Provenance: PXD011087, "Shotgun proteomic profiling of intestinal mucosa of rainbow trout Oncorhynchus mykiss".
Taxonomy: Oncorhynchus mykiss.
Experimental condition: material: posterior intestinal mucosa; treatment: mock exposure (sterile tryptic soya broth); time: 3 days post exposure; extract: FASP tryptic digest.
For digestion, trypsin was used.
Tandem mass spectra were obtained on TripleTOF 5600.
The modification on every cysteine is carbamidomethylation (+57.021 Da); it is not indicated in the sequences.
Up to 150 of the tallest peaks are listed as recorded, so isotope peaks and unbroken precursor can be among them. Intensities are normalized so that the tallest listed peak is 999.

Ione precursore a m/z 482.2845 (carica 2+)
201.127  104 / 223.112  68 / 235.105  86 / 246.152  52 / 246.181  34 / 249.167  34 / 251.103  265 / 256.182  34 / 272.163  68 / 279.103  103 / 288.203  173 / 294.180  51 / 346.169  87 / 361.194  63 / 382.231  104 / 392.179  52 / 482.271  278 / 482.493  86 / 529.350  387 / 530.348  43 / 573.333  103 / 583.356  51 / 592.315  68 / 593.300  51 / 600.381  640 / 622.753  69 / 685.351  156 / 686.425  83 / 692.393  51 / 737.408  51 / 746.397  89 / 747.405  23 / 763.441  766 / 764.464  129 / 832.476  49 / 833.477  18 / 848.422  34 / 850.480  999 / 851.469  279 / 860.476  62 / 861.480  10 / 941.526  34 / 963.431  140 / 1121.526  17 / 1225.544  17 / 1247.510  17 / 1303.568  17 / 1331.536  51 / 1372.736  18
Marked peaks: 288.203 y2; 529.350 y4; 600.381 y5; 763.441 y6; 382.231 y6^2; 850.480 y7; 201.127 b2; 583.356 y5-NH3; 832.476 y7-H2O; 346.169 b3-H2O; 251.103 int(SY); 833.477 y7-H2O M+1
Candidate sequences:
1. LSYAQLLR: 99%
Mods: none; Molecular formula: C44H74N12O12; Monoisotopic mass: 962.5549 Da; Precursor mass error: -0.5 ppm; Matched intensity: 58%